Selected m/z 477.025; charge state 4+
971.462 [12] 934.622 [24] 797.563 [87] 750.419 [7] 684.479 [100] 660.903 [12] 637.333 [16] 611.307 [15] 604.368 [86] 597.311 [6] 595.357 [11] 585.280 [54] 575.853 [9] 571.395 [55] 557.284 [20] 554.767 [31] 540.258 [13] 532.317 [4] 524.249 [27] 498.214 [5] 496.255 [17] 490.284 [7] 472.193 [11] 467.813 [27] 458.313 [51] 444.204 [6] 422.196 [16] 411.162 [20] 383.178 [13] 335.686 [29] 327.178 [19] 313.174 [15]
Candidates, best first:
#1 LGHNYIGSEHLLLGLLR (confident, 99%)
PTMs: none
Intensity explained: 76%
Bonds covered: 8 of 16
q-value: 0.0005
Labelled peaks: 458.313: y4; 571.395: y5 +L; 684.479: y6 +L; 797.563: y7 +L; 934.622: y8 +H; 467.813: y8^2+; 575.853: y10^2+ +SE; 604.368: y11^2+ +G; 660.903: y12^2+ +I; 585.280: b5; 971.462: b9; 554.767: b10^2+ +H; 611.307: b11^2+ +L; 595.357: y11-H2O^2+; 557.284: a5; 411.162: int. GSEH; 472.193: int. GHNY

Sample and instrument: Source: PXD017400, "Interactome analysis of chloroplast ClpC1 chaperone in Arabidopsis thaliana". Organism(s): Arabidopsis thaliana. The sample: material: rosette leaf, StrepTactin affinity eluate. Protein digestion was performed with trypsin. Acquisition instrument: Q Exactive.